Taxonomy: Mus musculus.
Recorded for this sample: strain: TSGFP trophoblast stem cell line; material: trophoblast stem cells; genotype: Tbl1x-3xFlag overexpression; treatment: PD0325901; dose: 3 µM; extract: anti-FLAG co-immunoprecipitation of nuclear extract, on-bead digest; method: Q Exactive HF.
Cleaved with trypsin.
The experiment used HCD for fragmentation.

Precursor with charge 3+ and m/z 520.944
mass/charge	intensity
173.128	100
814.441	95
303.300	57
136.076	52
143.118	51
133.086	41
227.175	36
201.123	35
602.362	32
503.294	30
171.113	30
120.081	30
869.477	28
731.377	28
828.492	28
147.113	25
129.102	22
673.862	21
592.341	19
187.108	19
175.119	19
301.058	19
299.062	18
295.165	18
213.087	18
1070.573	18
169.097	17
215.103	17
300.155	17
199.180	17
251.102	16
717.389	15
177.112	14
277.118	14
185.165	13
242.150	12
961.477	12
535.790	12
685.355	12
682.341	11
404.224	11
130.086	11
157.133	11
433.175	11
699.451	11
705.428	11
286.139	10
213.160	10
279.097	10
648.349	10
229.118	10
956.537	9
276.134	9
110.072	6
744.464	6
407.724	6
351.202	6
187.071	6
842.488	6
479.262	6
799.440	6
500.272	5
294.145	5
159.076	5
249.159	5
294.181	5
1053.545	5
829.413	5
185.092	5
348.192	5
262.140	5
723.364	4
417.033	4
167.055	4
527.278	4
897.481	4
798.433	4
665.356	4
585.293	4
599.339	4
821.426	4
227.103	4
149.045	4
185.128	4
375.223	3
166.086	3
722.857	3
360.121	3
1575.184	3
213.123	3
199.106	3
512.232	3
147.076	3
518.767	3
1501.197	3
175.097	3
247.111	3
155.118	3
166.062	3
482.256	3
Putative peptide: VDYLNNHLLQGFK (99%)
Molecular formula: C72H109N19O20; Monoisotopic mass: 1559.8096 Da; Matched intensity: 24%; Backbone bonds with an ion: 11 of 12; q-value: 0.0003; Order not fixed by the main ion series: Y3-L4
Peaks accounted for: 110.07: Imm-H | 120.08: Imm-F | 129.10: y1-H2O | 130.09: y1-NH3 | 136.08: Imm-Y | 147.11: y1 | 187.11: a2 | 215.10: b2 | 294.18: y2 | 351.20: y3 | 479.26: y4 | 527.28: y9-NH3^2 | 535.79: y9^2 | 592.34: y5 | 665.36: y11-NH3^2 | 673.86: y11^2 | 705.43: y6 | 722.86: y12-NH3^2 | 723.36: y12-NH3^2 isotope | 731.38: y12^2 | 842.49: y7 | 956.54: y8 | 1053.55: y9-NH3 | 1070.57: y9